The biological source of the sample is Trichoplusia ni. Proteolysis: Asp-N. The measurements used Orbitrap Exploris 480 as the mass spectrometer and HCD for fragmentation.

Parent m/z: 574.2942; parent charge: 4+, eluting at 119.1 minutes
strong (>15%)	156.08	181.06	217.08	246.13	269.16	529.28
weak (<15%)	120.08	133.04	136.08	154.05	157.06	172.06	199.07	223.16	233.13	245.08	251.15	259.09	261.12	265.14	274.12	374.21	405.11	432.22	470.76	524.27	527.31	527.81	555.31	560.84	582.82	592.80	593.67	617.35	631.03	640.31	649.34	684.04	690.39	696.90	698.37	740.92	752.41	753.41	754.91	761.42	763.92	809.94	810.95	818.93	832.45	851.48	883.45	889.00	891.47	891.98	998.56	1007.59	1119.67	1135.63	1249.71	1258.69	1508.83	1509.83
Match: DEC(+57.02)ILHFLRLPIEEPYLH
Confidence: very strong, 99%
Lower-ranked matches: nothing close
PTMs: carbamidomethylation on C3; Chemical formula: C106H160N26O29S; Monoisotopic mass: 2293.1565 Da; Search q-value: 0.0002; Protein match: SWI/SNF complex subunit SMARCC2 (LOC113499562, A0A7E5W5W6); Taxon: Trichoplusia ni; Observed mass: 2293.148 Da; Order not fixed by the main ion series: D1-E2, L8-R9, P11-E13
Explained peaks:
156.08  y1
269.16  y2
432.22  y3
529.28  y4
265.14  y4^2
690.39  y11^2
763.92  y12^2
832.45  y13^2
555.31  y13^3
889.00  y14^2
684.04  y16^3
245.08  b2
405.11  b3
592.80  b9^2
649.34  b10^2
818.93  b13^2
883.45  b14^2
251.15  y2-H2O
640.31  y5-H2O
1508.83  y12-H2O
754.91  y12-H2O^2
217.08  a2
233.13  internal-PY-CO
246.13  internal-C(+57.02)I-CO
259.09  internal-EE
261.12  internal-PY
274.12  internal-C(+57.02)I
374.21  internal-PYL
524.27  internal-C(+57.02)ILH
120.08  imm F
133.04  imm C(cam)
136.08  imm Y
1509.83  y12-H2O iso1